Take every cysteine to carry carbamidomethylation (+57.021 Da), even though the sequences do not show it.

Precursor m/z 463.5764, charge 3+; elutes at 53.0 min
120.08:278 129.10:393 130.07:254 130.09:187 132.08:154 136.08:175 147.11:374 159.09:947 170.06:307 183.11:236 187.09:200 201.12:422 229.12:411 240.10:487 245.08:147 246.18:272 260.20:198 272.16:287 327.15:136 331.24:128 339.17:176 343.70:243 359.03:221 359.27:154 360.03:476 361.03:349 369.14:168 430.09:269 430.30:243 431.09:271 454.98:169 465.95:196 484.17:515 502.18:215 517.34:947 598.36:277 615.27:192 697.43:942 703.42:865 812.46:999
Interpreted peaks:
- 147.11: y1 +K
- 246.18: y2 +V
- 359.27: y3 +L
- 430.30: y4 +A
- 517.34: y5 +S
- 703.42: y6 +W
- 502.18: b4
- 615.27: b5 +I
- 129.10: y1-H2O
- 130.09: y1-NH3
- 343.70: y6-NH3^2
- 240.10: b2-H2O
- 369.14: b3-H2O
- 484.17: b4-H2O
- 201.12: internal DI-CO
- 229.12: internal DI
- 245.08: internal ED
- 272.16: internal SAL
- 159.09: imm(W)
Possible peptides: {"EQEDIAWSALVK": "secure"}
PTMs: none; Molecular formula: C62H97N15O21; Calculated monoisotopic mass: 1387.6983 Da; Precursor error: +6.5 ppm; Backbone bonds with an ion: 8 of 11; Protein's organism: Homo sapiens; Neutral mass: 1387.707 Da; Stretches of unproven order: E1-D4

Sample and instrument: The material is from Homo sapiens. Protease: trypsin. The peptide ions were fragmented by HCD.